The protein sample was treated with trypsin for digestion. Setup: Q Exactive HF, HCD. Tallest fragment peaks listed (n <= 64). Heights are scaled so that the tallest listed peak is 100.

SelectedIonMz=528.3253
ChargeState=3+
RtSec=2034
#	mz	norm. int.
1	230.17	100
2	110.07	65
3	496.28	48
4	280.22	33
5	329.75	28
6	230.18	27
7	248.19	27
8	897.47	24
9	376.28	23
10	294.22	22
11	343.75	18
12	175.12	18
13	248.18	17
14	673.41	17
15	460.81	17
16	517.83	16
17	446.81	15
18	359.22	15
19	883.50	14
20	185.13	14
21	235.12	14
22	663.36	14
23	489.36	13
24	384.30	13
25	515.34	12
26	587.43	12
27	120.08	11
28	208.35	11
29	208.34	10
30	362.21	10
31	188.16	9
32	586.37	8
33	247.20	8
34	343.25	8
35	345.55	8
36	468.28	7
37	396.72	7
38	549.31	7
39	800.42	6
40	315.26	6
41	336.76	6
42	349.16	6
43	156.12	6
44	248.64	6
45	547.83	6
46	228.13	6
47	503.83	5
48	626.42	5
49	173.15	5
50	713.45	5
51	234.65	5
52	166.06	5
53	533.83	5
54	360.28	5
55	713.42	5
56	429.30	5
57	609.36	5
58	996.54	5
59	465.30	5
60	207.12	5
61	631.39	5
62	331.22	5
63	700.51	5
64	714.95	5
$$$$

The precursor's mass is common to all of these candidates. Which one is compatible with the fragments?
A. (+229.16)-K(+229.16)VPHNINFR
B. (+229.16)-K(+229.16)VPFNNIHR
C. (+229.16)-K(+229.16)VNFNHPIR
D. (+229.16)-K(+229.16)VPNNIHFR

A; (+229.16)-K(+229.16)VPHNINFR. Matched b and y ions: 12 for A, 7 for B, 6 for C and 8 for D.

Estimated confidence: 0.99
Peak assignments: imm(H) 110.07, imm(F) 120.08, y1 175.12, whole tag 230.17, b1^2 294.22, b2^2 343.75, internal PHN 349.16, b4^2 460.81, b5^2 517.83, y4 549.31, b1 587.43, b7^2 631.39, y5 663.36, y6 800.42, y7 897.47, y8 996.54